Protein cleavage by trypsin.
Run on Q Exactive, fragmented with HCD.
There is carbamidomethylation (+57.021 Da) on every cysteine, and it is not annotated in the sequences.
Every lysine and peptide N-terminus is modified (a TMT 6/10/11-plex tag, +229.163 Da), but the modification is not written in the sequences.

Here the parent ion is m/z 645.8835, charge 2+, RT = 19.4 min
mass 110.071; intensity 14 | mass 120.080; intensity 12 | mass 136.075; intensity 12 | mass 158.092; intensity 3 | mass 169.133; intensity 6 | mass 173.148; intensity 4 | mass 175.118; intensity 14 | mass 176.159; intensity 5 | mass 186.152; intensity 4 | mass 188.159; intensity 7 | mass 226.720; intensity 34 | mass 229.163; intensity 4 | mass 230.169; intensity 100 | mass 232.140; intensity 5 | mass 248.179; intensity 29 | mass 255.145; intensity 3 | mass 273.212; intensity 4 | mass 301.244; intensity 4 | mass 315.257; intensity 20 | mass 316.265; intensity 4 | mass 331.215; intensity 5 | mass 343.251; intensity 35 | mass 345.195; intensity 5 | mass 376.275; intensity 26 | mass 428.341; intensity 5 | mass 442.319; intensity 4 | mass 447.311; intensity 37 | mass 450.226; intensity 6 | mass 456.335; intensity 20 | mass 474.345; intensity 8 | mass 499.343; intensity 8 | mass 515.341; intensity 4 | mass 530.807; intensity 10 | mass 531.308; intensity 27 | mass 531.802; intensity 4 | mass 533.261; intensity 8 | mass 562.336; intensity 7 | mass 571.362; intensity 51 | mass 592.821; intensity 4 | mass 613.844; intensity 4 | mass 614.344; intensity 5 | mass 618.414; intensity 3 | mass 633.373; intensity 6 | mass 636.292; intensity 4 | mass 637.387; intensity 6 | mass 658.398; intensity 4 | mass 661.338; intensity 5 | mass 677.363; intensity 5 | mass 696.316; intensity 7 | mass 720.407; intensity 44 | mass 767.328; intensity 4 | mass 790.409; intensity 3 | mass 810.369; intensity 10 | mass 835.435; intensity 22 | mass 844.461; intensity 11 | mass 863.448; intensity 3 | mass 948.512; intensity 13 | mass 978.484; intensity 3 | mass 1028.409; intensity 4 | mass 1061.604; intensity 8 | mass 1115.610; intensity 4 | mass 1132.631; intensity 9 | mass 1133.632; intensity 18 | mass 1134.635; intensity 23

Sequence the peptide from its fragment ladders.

Precursor neutral mass is 1289.752 Da (m/z 645.8835, charge state 2+).

Reading the y ions from the C-terminus, with water plus a proton (19.018) as the start:
y1 376.275: +357.257 = K(+229.16)
y2 447.311: +71.036 = A
y3 562.336: +115.025 = D
y4 633.373: +71.037 = A
y5 720.407: +87.034 = S
y6 835.435: +115.028 = maybe D
y7 948.512: +113.077 = L/I
The whole peptide (MH+) lies 342.25 above the last y ion, matching L/I with the terminal +229.16

b series read N-terminus first; origin at a proton (1.007):
b1 343.251: +342.244 = L/I with the terminal +229.16
b2 456.335: +113.084 = L/I
b3 571.362: +115.027 = maybe D
b4 658.398: +87.036 = S
b 844.461: +186.063 = tentatively W, or A + D, or E + G, order unknown
Between the last b ion and the whole peptide (MH+ - H2O): 428.29 = tentatively A + K(+229.16), order unknown

These singly charged ions give only part of the sequence: LL[115.027]SADAK. L = Leu or Ile.

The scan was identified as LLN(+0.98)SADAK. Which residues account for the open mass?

115.027: N(+0.98), 115.027 by calculation
Its calculated mass is 1289.760 Da, and the precursor gives 1289.752.

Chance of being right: 0.99
Fragment matches: intact tag 230.169; a1 315.257; a1 isotope 316.265; b1 343.251; y1 376.275; a2 428.341; y2 447.311; b2 456.335; y3 562.336; b3 571.362; y4 633.373; b4 658.398; y5 720.407; y6 835.435; b6 844.461; y7 948.512